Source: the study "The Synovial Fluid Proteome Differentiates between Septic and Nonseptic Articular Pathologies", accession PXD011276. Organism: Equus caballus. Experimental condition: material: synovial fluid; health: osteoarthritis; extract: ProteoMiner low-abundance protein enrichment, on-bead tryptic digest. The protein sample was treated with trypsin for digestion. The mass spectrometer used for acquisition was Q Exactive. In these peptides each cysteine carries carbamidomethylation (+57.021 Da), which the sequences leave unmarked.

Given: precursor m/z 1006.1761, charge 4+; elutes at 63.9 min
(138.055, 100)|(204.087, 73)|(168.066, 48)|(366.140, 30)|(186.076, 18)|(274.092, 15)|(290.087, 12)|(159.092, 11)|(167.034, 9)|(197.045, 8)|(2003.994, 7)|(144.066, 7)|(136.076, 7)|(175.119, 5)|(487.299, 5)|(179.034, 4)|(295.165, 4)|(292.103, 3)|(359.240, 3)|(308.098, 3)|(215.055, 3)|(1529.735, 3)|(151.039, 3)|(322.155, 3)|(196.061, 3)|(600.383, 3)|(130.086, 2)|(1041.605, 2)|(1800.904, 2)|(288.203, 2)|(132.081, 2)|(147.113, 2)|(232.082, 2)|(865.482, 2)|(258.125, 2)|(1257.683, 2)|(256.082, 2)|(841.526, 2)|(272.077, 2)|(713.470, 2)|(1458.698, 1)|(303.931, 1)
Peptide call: AEN(+2220.77)QTSEAEQLIQAIR
Conf.: 90%
Elemental formula: C158H261N29O91
Precursor error: +1.6 ppm
Backbone bonds with an ion: 9 of 15
Protein match: Fibrinogen gamma chain (FGG, F6W2Y1)
Neutral mass: 4020.675 Da
Residues the ladder does not order: A1-T5, S6-E7, A8-E9
Peak annotations: {"oxonium HexNAc fragment": 138.055, "oxonium HexNAc fragment": 144.066, "oxonium HexNAc-2H2O": 168.066, "y1": 175.119, "oxonium HexNAc-H2O": 186.076, "oxonium HexNAc": 204.087, "oxonium NeuAc-H2O": 274.092, "y2": 288.203, "oxonium NeuGc-H2O": 290.087, "oxonium NeuAc": 292.103, "oxonium NeuGc": 308.098, "y3": 359.240, "oxonium HexHexNAc": 366.140, "y4": 487.299, "y5": 600.383, "y6": 713.470, "y7": 841.526, "y9": 1041.605, "y11": 1257.683, "Y0": 1800.904, "Y1": 2003.994}